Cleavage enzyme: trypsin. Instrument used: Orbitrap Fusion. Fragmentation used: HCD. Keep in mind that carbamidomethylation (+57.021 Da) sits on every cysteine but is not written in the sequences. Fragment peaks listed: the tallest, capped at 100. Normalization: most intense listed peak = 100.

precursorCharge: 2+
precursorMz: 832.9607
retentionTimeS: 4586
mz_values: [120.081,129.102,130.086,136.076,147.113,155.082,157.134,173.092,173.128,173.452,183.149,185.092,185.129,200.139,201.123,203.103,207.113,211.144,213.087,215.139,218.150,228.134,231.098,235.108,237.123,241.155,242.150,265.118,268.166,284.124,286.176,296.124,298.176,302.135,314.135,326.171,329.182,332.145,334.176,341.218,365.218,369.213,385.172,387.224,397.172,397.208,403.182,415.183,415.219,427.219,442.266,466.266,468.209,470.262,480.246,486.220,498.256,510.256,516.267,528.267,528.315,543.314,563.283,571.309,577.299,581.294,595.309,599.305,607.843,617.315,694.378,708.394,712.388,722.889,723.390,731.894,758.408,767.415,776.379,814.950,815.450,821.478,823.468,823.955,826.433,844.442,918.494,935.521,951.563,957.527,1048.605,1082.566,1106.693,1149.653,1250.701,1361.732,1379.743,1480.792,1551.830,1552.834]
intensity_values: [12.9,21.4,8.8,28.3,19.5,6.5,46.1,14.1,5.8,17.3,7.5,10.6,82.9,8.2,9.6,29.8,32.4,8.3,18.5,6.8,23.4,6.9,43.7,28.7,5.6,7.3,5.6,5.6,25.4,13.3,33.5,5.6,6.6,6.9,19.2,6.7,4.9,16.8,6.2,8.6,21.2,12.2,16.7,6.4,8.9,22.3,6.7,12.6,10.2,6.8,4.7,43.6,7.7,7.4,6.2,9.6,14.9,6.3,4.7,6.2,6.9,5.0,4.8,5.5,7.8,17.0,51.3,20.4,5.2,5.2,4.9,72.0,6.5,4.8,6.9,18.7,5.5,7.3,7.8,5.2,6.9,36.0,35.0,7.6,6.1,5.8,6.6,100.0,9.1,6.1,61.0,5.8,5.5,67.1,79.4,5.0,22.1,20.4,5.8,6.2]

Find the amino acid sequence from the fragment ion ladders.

Neutral precursor mass: 1663.907 Da, from m/z 832.9607 at charge 2+.

We read the y series from the C-terminus, starting from water plus a proton (19.018):
y1 147.113: +128.095 = K
y2 218.150: +71.037 = A
y3 365.218: +147.068 = F
y4 466.266: +101.048 = T
y5 595.309: +129.043 = E
y6 708.394: +113.085 = L/I
y7 821.478: +113.084 = L/I
y8 935.521: +114.043 = N
y9 1048.605: +113.084 = L/I
y10 1149.653: +101.048 = T
y11 1250.701: +101.048 = T
y12 1379.743: +129.042 = E
y13 1480.792: +101.049 = T
y14 1551.830: +71.038 = A
Intact peptide (MH+) less the final y ion: 113.08 = L/I

The b series goes from the N-terminus, and its starting value is a proton (1.007):
b2 185.129: +184.122 = possibly A + L/I
b3 286.176: +101.047 = T
b4 415.219: +129.043 = E
b5 516.267: +101.048 = T
b6 617.315: +101.048 = T
b8 844.442: +227.127 = possibly A + R, or L/I + N, or Q + V
b9 957.527: +113.085 = L/I

Matched to IATETTLNIIETFAK, 1663.903 Da calc. The masses do not tell L from I, so that choice is not read from the ladders.

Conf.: 99%
Assignments: 147.11 is y1; 218.15 is y2; 365.22 is y3; 466.27 is y4; 595.31 is y5; 708.39 is y6; 821.48 is y7; 935.52 is y8; 1048.61 is y9; 1149.65 is y10; 1250.70 is y11; 1379.74 is y12; 1480.79 is y13; 1551.83 is y14; 185.13 is b2; 286.18 is b3; 415.22 is b4; 516.27 is b5; 617.32 is b6; 844.44 is b8; 957.53 is b9; 129.10 is y1-H2O; 130.09 is y1-NH3; 200.14 is y2-H2O; 201.12 is y2-NH3; 577.30 is y5-H2O; 918.49 is y8-NH3; 1361.73 is y12-H2O; 731.89 is y13-H2O 2+; 767.42 is y14-H2O 2+; 268.17 is b3-H2O; 397.21 is b4-H2O; 498.26 is b5-H2O; 599.31 is b6-H2O; 712.39 is b7-H2O; 826.43 is b8-H2O; 157.13 is a2; 387.22 is a4; 823.96 is precursor-H2O 2+; 155.08 is int AT-H2O; 173.09 is int AT; 185.09 is int TT-H2O; 203.10 is int TT; 213.09 is int TE-H2O; 215.14 is int TL; 228.13 is int LN; 231.10 is int TE; 284.12 is int ATE-H2O; 302.14 is int ATE; 314.14 is int TET-H2O; 329.18 is int TLN; 332.15 is int TET; 341.22 is int LNI; 403.18 is int ATET; 442.27 is int TLNI; 470.26 is int NIIE; 120.08 is Imm-F; 1552.83 is y14 13C
Probably co-isolated: AYVTYENVMDLFVKPPTPANVK/3 at m/z 832.77, with 235.11 is b2; 334.18 is b3; 528.32 is y5; 823.47 is y8; 951.56 is y9